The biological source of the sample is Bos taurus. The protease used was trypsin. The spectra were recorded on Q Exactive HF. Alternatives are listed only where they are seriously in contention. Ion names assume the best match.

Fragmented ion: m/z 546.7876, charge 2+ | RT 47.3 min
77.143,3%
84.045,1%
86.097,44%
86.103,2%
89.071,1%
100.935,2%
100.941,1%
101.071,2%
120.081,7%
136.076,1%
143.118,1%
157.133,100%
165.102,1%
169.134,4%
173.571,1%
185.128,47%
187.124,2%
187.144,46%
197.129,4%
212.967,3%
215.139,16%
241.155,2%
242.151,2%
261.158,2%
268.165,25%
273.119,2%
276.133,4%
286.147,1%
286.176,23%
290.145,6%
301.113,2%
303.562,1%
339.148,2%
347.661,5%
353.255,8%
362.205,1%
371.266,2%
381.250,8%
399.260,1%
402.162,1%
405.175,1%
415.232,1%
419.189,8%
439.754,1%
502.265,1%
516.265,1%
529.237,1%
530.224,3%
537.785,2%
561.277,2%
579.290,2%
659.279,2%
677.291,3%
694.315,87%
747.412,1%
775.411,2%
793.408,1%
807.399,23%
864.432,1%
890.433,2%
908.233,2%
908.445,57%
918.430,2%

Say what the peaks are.
84.05 is imm. E-H2O; 86.10 is imm. L/I; 101.07 is imm. Q; 120.08 is imm. F; 157.13 is a2; 185.13 is b2; 187.14 is int(IT-CO); 197.13 is int(IT-H2O); 215.14 is int(IT); 261.16 is int(IF); 268.17 is b3-H2O; 273.12 is y2-NH3; 276.13 is int(FQ); 286.18 is b3; 290.15 is y2; 339.15 is y5-NH3++; 347.66 is y5++; 362.21 is int(TIF); 371.27 is a4; 381.25 is b4-H2O; 399.26 is b4; 402.16 is y3-NH3; 405.18 is int(FQE); 419.19 is y3; 502.27 is y8-H2O++; 529.24 is y4-H2O; 530.22 is y4-NH3; 537.79 is prec-H2O++; 561.28 is int(FQER); 677.29 is y5-NH3; 694.32 is y5; 807.40 is y6; 890.43 is y7-H2O; 908.45 is y7

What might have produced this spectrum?
AITIFQERD
Confidence: secure, 99%

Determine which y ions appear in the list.
y2, y3, y5, y6 and y7.

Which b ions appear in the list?
b2, b3 and b4.

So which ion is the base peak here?
Ion a2 is the peak at m/z 157.133: the first 2 residues (AI), charge 1+, minus CO.

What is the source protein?
Glyceraldehyde-3-phosphate dehydrogenase (GAPDH, P10096), residues 71 to 79; the same sequence is also encoded elsewhere (other genes: 5).